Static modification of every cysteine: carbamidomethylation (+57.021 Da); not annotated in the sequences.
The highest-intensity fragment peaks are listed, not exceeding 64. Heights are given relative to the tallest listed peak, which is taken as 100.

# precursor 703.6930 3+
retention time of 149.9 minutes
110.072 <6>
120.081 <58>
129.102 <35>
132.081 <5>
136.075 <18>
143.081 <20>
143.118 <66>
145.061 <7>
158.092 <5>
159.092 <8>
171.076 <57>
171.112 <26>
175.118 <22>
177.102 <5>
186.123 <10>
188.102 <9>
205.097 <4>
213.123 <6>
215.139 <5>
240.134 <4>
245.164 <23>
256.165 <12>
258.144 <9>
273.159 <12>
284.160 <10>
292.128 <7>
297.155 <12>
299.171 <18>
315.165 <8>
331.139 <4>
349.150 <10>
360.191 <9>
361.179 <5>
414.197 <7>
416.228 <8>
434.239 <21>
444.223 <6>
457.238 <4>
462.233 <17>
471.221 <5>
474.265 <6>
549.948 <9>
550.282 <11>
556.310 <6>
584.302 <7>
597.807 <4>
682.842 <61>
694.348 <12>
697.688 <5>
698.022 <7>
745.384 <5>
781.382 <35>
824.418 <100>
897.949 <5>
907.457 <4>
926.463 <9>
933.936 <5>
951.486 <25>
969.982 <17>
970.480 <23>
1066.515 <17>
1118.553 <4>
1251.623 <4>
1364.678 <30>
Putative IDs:
  GLSGFP(ox)GIP(ox)GKDGISGYLGER 0.70
Fragment annotation: y1 175.118, y3 361.179, y4 474.265, y6 694.348, y7 781.382, y9 951.486, y10 1066.515, y11²⁺ 597.807, y12 1251.623, y13 1364.678, y13²⁺ 682.842, y16²⁺ 824.418, y17²⁺ 897.949, y18²⁺ 926.463, y19²⁺ 969.982, b2 171.112, b3 258.144, b4 315.165, b5 462.233, b8 745.384, y1-NH3 158.092, y4-NH3 457.238, b3-H2O 240.134, b4-H2O 297.155, b5-H2O 444.223, a2 143.118, a5 434.239, p-H2O³⁺ 697.688, internal-P(ox)G-CO 143.081, internal-SG 145.061, internal-P(ox)G 171.076, internal-GF-CO 177.102, internal-GK 186.123, internal-GF 205.097, internal-P(ox)GI 284.160, internal-SGF 292.128, internal-P(ox)GK 299.171, internal-P(ox)GKD 414.197, internal-P(ox)GKDG 471.221, internal-P(ox)GKDGI 584.302, immonium F 120.081, immonium Y 136.075, p-H2O³⁺ isotope 698.022, y19²⁺ isotope 970.480

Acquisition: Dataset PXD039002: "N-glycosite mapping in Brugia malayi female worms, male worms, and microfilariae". organism=Brugia malayi. The sample: material: whole worms; time: adult male; treatment: PNGase F deglycosylation in 18O water; extract: total tryptic peptides (no enrichment). For digestion, trypsin was used. Tandem mass spectra were obtained on Q Exactive.